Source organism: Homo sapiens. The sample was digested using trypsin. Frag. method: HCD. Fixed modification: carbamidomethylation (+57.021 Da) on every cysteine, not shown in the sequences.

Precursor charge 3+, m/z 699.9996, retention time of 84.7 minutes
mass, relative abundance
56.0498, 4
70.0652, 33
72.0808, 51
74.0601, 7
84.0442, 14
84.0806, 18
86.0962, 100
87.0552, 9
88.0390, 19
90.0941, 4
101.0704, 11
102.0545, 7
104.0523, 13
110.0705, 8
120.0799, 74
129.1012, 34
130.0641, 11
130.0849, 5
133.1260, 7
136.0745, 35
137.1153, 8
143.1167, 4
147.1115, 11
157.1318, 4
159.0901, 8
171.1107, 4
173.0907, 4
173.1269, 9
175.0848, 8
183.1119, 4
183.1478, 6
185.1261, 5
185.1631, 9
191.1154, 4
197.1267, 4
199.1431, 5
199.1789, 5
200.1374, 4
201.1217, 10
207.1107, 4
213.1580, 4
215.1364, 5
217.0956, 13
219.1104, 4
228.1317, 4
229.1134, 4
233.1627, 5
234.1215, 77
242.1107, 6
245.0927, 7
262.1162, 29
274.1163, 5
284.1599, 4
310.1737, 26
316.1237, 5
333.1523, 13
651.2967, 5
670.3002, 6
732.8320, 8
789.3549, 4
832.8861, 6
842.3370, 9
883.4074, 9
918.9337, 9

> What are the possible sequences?
NFATSLYSMIKGDTSGDYK 99%

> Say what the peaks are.
y1++ at 74.0601, immonium K-NH3 at 84.0806, immonium L/I at 86.0962, a1 at 87.0552, immonium D at 88.0390, immonium M at 104.0523, immonium F at 120.0799, y1-H2O at 129.1012, y1-NH3 at 130.0849, immonium Y at 136.0745, y1 at 147.1115, int AT at 173.0907, int SL-CO at 173.1269, int SL-H2O at 183.1119, int FA-CO at 191.1154, int SL at 201.1217, int FA at 219.1104, a2 at 234.1215, b2-NH3 at 245.0927, b2 at 262.1162, y2 at 310.1737, b3-NH3 at 316.1237, b3 at 333.1523, y12++ at 651.2967, y6 at 670.3002, y13++ at 732.8320, y15++ at 832.8861, y8 at 842.3370, y16++ at 883.4074, y17++ at 918.9337

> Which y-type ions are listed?
y1, y2, y6, y8, y12, y13, y15, y16 and y17.

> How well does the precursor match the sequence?
Theoretical m/z 699.9981; mass error +2.1 ppm.